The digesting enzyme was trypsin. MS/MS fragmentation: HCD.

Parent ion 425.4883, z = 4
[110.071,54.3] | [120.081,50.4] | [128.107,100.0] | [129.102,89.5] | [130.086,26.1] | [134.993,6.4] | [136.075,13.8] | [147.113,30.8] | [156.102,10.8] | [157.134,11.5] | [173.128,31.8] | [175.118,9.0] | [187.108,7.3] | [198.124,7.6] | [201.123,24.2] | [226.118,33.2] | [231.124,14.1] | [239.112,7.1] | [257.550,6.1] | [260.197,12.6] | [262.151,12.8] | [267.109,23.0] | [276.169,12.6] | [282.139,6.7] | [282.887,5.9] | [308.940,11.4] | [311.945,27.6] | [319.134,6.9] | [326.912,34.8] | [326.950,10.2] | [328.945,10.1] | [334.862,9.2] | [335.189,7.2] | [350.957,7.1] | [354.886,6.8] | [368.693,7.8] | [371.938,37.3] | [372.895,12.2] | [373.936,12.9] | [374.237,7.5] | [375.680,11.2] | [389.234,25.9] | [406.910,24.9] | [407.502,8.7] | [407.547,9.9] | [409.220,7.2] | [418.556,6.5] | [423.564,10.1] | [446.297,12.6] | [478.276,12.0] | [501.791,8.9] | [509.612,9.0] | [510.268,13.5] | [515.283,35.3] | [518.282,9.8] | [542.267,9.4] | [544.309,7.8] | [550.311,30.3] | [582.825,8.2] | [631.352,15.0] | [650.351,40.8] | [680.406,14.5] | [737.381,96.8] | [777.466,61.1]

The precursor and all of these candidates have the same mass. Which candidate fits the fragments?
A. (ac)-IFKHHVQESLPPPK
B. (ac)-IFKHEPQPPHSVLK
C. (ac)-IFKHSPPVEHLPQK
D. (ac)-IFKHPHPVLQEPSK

Candidate B: (ac)-IFKHEPQPPHSVLK. Matched b and y ions per candidate: 5 for A, 14 for B, 5 for C and 5 for D.

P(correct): 0.99
Identified fragments:
128.107 a1
129.102 y1-H2O
777.466 y7
110.071 immonium H
120.081 immonium F
515.283 y13+++
226.118 int(PQ)
147.113 y1
550.311 b4-H2O
130.086 y1-NH3
389.234 y7++
267.109 int(HE)
631.352 int(PPHSVL)
680.406 y6
510.268 b8++
446.297 y4
260.197 y2
276.169 int(FK)
156.102 b1
423.564 y11+++
518.282 b13+++
334.862 y9+++
501.791 y9++
198.124 int(PQ-CO)
187.108 int(SV)
239.112 int(HE-CO)
418.556 b10+++